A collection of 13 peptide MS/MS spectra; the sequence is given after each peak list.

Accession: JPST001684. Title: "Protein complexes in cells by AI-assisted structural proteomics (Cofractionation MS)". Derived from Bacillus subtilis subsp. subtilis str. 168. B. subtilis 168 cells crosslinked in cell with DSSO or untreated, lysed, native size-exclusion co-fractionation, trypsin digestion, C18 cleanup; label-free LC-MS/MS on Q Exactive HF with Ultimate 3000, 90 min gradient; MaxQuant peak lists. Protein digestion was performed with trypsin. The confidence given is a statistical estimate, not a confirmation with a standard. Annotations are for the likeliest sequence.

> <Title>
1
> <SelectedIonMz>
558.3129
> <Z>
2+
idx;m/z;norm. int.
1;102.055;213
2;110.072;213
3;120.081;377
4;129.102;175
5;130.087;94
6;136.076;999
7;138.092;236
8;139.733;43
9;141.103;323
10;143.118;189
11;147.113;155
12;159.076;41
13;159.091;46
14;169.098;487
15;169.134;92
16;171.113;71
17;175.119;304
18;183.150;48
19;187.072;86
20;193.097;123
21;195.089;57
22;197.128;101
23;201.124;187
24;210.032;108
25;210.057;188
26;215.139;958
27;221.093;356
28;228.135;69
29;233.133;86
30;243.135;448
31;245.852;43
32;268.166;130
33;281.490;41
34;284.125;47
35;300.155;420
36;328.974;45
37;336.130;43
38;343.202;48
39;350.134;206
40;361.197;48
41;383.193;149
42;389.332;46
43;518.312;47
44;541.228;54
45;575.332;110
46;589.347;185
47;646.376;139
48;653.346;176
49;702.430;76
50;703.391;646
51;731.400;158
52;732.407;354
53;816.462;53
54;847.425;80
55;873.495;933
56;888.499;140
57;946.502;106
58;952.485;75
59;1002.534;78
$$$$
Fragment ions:
175.119,y1
361.197,y2
575.332,y4
646.376,y5
703.391,y6
816.462,y7
873.495,y8
1002.534,y9
243.135,b2
300.155,b3
215.139,a2
228.135,internal GLG
102.055,E immonium
159.091,W immonium
Putative peptide: LEGLGATIWR [99%]
Explained intensity: 39%
Species: Bacillus subtilis
Order not fixed by the main ion series: T7-I8

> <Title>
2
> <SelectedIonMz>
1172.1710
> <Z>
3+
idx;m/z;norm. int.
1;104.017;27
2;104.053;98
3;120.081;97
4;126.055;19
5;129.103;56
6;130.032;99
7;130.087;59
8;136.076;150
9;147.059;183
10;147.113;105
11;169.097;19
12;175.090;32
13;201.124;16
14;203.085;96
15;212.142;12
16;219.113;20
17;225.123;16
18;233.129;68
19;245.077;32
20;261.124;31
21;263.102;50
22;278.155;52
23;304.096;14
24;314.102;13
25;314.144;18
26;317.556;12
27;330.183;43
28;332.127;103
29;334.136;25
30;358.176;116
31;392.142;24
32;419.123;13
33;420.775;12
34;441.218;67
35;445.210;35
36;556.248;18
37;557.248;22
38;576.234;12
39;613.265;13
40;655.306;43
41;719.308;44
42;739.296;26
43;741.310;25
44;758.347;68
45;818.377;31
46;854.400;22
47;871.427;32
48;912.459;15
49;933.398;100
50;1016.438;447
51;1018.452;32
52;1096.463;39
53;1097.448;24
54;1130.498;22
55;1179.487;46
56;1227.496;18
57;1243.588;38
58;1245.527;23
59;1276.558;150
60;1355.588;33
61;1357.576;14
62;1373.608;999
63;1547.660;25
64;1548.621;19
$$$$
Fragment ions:
147.113,y1
278.155,y2
441.218,y3
556.248,y4
719.308,y5
1016.438,y8
1179.487,y9
1276.558,y10
1373.608,y11
1547.660,y12
203.085,b2
332.127,b3
445.210,b4
758.347,b7
871.427,b8
1130.498,b11
1243.588,b12
129.103,y1-H2O
130.087,y1-NH3
261.124,y2-NH3
1355.588,y11-H2O
741.310,b7-NH3
854.400,b8-NH3
175.090,a2
169.097,internal PA
219.113,internal AF
245.077,internal DE
263.102,internal FD
304.096,internal EC[+71.0371]
314.144,internal QNA
358.176,internal PPY
392.142,internal FDE
419.123,internal DEC[+71.0371]
655.306,internal PPYPAE
739.296,internal PAEYDY
104.053,M immonium
120.081,F immonium
136.076,Y immonium
Putative peptide: AMEIQNALGSDIMMAFDEC[+71.0371]PPYPAEYDYMK [90%]
Species: Bacillus subtilis

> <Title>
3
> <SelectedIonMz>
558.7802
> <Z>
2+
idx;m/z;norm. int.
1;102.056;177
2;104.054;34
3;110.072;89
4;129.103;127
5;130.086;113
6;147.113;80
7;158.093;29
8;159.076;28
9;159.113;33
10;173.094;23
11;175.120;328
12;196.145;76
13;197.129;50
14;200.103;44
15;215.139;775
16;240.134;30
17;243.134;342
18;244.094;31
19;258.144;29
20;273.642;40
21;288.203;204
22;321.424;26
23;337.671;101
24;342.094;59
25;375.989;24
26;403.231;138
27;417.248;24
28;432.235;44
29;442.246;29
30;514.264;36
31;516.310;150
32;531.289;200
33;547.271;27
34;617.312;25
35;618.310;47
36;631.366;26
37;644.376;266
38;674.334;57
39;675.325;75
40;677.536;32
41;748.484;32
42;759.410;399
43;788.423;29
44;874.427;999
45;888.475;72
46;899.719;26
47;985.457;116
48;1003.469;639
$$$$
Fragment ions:
175.120,y1
288.203,y2
417.248,y3
531.289,y4
644.376,y5
874.427,y7
1003.469,y8
243.134,b2
158.093,y1-NH3
514.264,y4-NH3
985.457,y8-H2O
215.139,a2
244.094,internal NE
102.056,E immonium
Putative peptide: IEDDINEIR [99%]
Explained intensity: 65%
Species: Bacillus subtilis
Order not fixed by the main ion series: none

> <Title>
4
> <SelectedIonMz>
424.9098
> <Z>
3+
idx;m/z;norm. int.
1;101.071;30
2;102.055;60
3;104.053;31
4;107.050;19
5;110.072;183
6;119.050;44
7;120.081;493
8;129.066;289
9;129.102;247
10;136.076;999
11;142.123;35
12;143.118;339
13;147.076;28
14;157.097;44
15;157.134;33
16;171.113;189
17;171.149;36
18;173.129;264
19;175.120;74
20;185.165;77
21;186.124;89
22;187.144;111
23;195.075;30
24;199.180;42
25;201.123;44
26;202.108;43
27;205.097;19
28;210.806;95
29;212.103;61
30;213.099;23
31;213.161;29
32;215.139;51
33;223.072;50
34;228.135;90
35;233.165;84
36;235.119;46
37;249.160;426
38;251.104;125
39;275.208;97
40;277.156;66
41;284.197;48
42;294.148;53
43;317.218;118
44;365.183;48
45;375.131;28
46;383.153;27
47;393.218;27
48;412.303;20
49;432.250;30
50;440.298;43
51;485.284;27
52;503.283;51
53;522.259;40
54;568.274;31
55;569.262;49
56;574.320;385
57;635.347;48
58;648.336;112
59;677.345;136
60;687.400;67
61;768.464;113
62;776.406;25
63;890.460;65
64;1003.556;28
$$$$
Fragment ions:
275.208,y2
677.345,y6
776.406,y7
890.460,y8
1003.556,y9
157.097,b2
129.102,a2
102.055,E immonium
Putative peptide: VGLLNVGTEDKK [90%]
Explained intensity: 10%
Species: Bacillus subtilis
Order not fixed by the main ion series: V1-G2, G7-D10

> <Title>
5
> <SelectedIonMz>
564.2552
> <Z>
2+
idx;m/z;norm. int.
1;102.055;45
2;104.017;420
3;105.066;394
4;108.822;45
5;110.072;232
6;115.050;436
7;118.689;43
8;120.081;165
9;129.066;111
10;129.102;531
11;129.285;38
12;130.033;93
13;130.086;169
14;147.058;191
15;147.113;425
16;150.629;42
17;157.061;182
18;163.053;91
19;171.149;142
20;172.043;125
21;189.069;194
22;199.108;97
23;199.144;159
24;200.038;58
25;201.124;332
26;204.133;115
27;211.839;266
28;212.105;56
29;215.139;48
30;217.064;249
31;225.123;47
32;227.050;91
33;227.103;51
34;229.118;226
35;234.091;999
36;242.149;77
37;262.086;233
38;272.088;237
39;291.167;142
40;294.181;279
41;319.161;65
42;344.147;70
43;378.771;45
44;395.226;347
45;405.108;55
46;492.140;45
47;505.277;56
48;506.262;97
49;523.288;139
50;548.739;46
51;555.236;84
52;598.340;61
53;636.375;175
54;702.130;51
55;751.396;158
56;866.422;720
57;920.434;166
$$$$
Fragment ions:
147.113,y1
294.181,y2
395.226,y3
523.288,y4
636.375,y5
751.396,y6
866.422,y7
262.086,b2
492.140,b4
129.102,y1-H2O
130.086,y1-NH3
505.277,y4-H2O
506.262,y4-NH3
234.091,a2
344.147,internal DDI
405.108,internal C[+71.0371]DD
120.081,F immonium
Putative peptide: SC[+71.0371]DDIQTFK [90%]
Species: Bacillus subtilis

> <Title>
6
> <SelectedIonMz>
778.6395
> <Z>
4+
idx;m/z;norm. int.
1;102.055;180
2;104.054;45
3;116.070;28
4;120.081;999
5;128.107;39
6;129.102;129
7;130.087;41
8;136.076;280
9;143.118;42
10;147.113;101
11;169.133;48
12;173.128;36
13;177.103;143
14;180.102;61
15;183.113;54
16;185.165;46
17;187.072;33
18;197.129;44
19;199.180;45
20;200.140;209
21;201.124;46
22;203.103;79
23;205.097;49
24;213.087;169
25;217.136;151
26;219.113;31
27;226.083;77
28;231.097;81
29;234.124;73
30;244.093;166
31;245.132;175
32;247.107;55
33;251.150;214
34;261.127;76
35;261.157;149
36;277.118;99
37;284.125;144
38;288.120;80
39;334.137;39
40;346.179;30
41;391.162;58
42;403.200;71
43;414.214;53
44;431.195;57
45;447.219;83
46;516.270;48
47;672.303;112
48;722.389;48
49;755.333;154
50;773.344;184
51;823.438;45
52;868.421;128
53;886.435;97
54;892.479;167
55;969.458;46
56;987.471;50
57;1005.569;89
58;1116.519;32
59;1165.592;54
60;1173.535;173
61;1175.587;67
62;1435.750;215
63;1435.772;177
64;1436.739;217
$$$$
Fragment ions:
147.113,y1
261.157,y2
447.219,y4
722.389,y6
892.479,y8
1005.569,y9
1435.750,y13
251.150,b2
414.214,b3
672.303,b5
773.344,b6
886.435,b7
987.471,b8
1116.519,b9
1173.535,b10
129.102,y1-H2O
130.087,y1-NH3
823.438,y15-NH3^2
755.333,b6-H2O
868.421,b7-H2O
969.458,b8-H2O
177.103,internal GF-CO
187.072,internal EG
203.103,internal ET-CO
205.097,internal GF
213.087,internal PD
219.113,internal AF
226.083,internal EN-H2O
231.097,internal ET
244.093,internal EN
277.118,internal FE
284.125,internal PDA
288.120,internal TEG
334.137,internal EGF
391.162,internal FEN
431.195,internal PDAF
102.055,E immonium
120.081,F immonium
136.076,Y immonium
Putative peptide: LHYEETITEGFENIPDAFLGLFKGENK [99%]
Explained intensity: 72%
Species: Bacillus subtilis
Order not fixed by the main ion series: L1-H2, F11-I14, P15-F18, G20-L21, F22-K23, G24-E25

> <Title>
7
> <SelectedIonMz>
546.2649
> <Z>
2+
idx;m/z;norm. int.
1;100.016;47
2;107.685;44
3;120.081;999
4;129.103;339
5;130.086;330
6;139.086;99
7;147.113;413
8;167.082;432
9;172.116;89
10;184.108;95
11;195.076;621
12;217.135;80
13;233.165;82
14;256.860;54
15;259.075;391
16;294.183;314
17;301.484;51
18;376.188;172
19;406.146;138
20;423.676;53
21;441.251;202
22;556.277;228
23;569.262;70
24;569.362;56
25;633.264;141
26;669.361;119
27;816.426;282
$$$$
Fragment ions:
147.113,y1
294.183,y2
441.251,y3
556.277,y4
669.361,y5
816.426,y6
129.103,y1-H2O
130.086,y1-NH3
259.075,b2-NH3
406.146,b3-NH3
633.264,b5-H2O
376.188,internal FLD
120.081,F immonium
Putative peptide: QM[Oxidation]FLDFFK [99%]
Explained intensity: 68%
Species: Bacillus subtilis
Order not fixed by the main ion series: Q1-M2

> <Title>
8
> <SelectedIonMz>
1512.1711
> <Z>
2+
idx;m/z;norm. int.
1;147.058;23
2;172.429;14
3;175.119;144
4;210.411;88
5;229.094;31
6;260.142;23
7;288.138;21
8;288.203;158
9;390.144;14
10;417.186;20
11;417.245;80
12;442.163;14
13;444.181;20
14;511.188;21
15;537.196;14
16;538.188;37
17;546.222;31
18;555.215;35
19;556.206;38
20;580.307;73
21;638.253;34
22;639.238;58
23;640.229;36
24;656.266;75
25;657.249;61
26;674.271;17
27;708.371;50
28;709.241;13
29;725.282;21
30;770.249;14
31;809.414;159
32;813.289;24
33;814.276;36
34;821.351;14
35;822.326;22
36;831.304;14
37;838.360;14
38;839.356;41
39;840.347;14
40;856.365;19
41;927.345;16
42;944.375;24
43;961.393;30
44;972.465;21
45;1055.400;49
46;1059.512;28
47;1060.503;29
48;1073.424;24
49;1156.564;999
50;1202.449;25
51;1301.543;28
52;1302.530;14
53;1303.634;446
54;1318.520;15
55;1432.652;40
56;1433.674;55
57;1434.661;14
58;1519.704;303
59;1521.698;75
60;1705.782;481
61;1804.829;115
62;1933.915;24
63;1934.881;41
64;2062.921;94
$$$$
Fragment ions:
175.119,y1
288.203,y2
417.245,y3
580.307,y4
708.371,y5
809.414,y6
972.465,y7
1059.512,y8
1156.564,y9
1303.634,y10
1432.652,y11
1519.704,y12
1705.782,y13
1804.829,y14
1933.915,y15
2062.921,y16
674.271,b6
961.393,b8
442.163,b4-NH3
555.215,b5-H2O
556.206,b5-NH3
656.266,b6-H2O
657.249,b6-NH3
831.304,b7-NH3
944.375,b8-NH3
1073.424,b9-NH3
1202.449,b10-NH3
1301.543,b11-NH3
229.094,internal NN
260.142,internal C[+71.0371]I-CO
288.138,internal C[+71.0371]I
390.144,internal NTC[+71.0371]
444.181,internal TNNN
546.222,internal C[+71.0371]IEE
Putative peptide: ETNNNTC[+71.0371]IEEVWSEFPSYTQYEIR [90%]
Species: Bacillus subtilis

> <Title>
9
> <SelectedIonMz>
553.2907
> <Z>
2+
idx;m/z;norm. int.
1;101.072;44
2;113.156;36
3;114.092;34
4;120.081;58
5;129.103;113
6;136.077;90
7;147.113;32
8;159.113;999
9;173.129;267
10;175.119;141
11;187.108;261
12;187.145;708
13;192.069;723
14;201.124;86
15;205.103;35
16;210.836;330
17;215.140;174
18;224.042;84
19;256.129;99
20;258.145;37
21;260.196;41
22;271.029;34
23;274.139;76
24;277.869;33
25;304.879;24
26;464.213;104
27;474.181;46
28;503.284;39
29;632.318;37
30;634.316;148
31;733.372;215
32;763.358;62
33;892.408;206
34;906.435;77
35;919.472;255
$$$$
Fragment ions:
147.113,y1
260.196,y2
503.284,y4
632.318,y5
733.372,y6
919.472,y8
187.108,b2
274.139,b3
129.103,y1-H2O
256.129,b3-H2O
159.113,a2
474.181,internal TEQD
101.072,Q immonium
Putative peptide: SVSVTEQDIK [99%]
Explained intensity: 39%
Species: Bacillus subtilis
Order not fixed by the main ion series: S1-V2, Q7-D8

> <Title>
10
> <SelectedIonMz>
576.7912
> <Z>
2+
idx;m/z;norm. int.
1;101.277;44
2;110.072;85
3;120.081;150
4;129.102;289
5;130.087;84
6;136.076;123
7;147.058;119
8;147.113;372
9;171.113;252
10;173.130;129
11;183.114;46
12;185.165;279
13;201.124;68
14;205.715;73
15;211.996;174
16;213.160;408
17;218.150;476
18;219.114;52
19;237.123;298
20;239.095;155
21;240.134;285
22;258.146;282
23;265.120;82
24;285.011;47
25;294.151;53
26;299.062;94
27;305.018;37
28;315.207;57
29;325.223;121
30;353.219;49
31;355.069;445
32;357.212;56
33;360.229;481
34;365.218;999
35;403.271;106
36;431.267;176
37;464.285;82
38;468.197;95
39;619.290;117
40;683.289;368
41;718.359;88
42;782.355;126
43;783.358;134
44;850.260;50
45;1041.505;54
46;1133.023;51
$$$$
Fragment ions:
147.113,y1
294.151,y2
468.197,y3
683.289,y5
782.355,y6
171.113,b2
258.146,b3
129.102,y1-H2O
130.087,y1-NH3
619.290,y5-CH4SO
718.359,y6-CH4SO
240.134,b3-H2O
353.219,b4-H2O
357.212,internal GSLV
Putative peptide: IGSLVSQC[+71.0371]M[+15.9949]K [90%]
Species: Bacillus subtilis

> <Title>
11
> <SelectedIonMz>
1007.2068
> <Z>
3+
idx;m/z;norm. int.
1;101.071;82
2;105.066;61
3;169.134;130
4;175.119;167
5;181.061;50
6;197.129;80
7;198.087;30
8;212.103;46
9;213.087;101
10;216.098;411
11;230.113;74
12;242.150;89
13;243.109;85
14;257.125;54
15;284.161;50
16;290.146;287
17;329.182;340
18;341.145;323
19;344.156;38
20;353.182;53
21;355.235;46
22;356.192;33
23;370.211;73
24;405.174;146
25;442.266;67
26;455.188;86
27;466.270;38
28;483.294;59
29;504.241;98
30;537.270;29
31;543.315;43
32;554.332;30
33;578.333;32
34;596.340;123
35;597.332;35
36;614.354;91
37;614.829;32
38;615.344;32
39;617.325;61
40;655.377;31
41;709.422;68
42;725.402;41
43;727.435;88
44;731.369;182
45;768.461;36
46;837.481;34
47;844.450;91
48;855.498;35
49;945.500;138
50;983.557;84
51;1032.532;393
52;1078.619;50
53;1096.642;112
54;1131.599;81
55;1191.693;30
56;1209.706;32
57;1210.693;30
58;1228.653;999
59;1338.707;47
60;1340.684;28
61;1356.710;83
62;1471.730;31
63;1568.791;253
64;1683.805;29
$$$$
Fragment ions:
175.119,y1
290.146,y2
405.174,y3
504.241,y4
617.325,y5
731.369,y6
844.450,y7
945.500,y8
1032.532,y9
1131.599,y10
1228.653,y11
614.829,y11^2
1356.710,y12
1471.730,y13
1568.791,y14
216.098,b2
329.182,b3
442.266,b4
543.315,b5
614.354,b6
727.435,b7
855.498,b8
983.557,b9
1096.642,b10
1338.707,y12-H2O
198.087,b2-H2O
596.340,b6-H2O
709.422,b7-H2O
837.481,b8-H2O
1078.619,b10-H2O
169.134,internal PV-CO
197.129,internal PV
212.103,internal NP
213.087,internal PD
242.150,internal QL
243.109,internal QN
257.125,internal QQ
284.161,internal PVS
341.145,internal PDQ
355.235,internal QLL
356.192,internal IQN
370.211,internal IQQ
455.188,internal QNPD
483.294,internal IQQL
537.270,internal PDQPV
101.071,Q immonium
Putative peptide: SQLLTAIQQLIQNPDQPVSTINLVDDR [99%]
Explained intensity: 90%
Species: Bacillus subtilis
Order not fixed by the main ion series: S1-Q2, I11-N13

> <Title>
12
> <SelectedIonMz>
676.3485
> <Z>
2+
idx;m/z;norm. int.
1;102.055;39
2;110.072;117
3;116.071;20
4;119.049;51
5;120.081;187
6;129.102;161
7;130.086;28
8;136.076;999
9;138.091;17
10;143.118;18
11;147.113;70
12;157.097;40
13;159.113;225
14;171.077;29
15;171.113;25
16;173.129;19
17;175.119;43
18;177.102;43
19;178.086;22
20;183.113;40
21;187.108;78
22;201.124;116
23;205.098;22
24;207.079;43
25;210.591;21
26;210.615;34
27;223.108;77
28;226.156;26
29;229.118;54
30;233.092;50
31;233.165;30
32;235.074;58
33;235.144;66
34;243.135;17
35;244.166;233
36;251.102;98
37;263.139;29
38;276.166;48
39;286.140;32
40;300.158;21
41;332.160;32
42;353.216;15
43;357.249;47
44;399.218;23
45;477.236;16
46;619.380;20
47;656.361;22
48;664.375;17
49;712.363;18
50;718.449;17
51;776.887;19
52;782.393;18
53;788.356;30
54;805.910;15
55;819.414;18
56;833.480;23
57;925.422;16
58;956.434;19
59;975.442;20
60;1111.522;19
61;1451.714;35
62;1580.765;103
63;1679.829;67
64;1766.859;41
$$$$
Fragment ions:
147.113,y1
244.166,y2
357.249,y3
619.380,y5
718.449,y6
833.480,y7
235.074,b2
129.102,y1-H2O
130.086,y1-NH3
226.156,y2-H2O
171.077,b2-CH4SO
207.079,a2
286.140,internal GLD
477.236,internal DVYV
136.076,Y immonium
Putative peptide: M[Oxidation]SNGLDVYVLPK [99%]
Explained intensity: 45%
Species: Bacillus subtilis
Order not fixed by the main ion series: M1-S2, N3-L5, Y8-V9

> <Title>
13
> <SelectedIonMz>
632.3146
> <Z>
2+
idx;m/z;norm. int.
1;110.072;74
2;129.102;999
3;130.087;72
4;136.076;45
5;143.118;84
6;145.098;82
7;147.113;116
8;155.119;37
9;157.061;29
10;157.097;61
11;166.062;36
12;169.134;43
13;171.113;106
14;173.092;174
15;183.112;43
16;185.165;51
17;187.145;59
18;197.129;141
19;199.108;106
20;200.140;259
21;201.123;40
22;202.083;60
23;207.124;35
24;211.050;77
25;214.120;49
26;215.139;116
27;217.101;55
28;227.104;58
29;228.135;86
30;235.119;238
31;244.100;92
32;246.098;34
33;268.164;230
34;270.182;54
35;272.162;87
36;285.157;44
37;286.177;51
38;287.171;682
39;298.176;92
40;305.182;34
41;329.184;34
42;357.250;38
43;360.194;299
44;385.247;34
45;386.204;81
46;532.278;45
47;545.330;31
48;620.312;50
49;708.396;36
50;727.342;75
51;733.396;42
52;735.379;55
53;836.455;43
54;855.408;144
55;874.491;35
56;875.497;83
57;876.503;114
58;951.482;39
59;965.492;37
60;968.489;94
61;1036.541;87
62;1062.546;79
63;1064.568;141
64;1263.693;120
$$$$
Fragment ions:
147.113,y1
545.330,y5
708.396,y6
836.455,y7
965.492,y8
1062.546,y9
202.083,b2
129.102,y1-H2O
130.087,y1-NH3
136.076,Y immonium
Putative peptide: SNPEQYLDAVK [90%]
Explained intensity: 23%
Species: Bacillus subtilis
Order not fixed by the main ion series: S1-N2, L7-V10